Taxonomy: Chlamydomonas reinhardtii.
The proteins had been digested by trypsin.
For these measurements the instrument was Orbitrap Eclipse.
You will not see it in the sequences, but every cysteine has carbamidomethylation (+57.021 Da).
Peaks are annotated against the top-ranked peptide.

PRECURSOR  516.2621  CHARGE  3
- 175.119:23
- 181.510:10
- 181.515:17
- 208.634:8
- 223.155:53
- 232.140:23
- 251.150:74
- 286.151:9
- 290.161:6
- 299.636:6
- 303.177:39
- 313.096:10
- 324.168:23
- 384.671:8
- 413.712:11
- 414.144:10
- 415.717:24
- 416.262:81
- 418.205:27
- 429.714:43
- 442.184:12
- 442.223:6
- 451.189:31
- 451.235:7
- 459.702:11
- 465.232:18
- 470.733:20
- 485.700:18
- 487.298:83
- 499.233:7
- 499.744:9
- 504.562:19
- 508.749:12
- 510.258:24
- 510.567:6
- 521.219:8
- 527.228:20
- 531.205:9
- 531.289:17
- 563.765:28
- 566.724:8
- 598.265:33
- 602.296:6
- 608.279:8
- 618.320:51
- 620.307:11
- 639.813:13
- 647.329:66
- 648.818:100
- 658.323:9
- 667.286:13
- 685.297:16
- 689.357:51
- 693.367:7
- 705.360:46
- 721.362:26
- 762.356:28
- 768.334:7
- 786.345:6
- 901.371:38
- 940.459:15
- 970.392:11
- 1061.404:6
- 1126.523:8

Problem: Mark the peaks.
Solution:
* 175.119 = y1 +R
* 232.140 = y2 +G
* 418.205 = y4 +GE
* 531.289 = y5 +I
* 618.320 = y6 +S
* 689.357 = y7 +A
* 413.712 = y8²⁺ +H
* 442.223 = y9²⁺ +G
* 940.459 = y10 +G
* 470.733 = y10²⁺
* 1126.523 = y12 +GE
* 563.765 = y12²⁺
* 620.307 = y13²⁺ +I
* 648.818 = y14²⁺ +G
* 705.360 = y15²⁺ +L
* 251.150 = b2 +HL
* 721.362 = b8
* 429.714 = b9²⁺ +H
* 465.232 = b10²⁺ +A
* 508.749 = b11²⁺ +S
* 658.323 = b14²⁺ +IGE
* 639.813 = y14-H2O²⁺
* 290.161 = b3-H2O
* 499.744 = b11-H2O²⁺
* 223.155 = a2
* 693.367 = a8
* 510.258 = precursor-H2O³⁺

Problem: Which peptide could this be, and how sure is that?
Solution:
- HLGIGEGGHASIGEGR: 0.99

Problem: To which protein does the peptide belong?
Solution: Ion transport domain-containing protein (CHLRE_07g334300v5, A0A2K3DK55), residues 427 to 442.

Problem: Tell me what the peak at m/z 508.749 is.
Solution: The peak at m/z 508.749 is b11²⁺: the first 11 residues (HLGIGEGGHAS), charge 2+.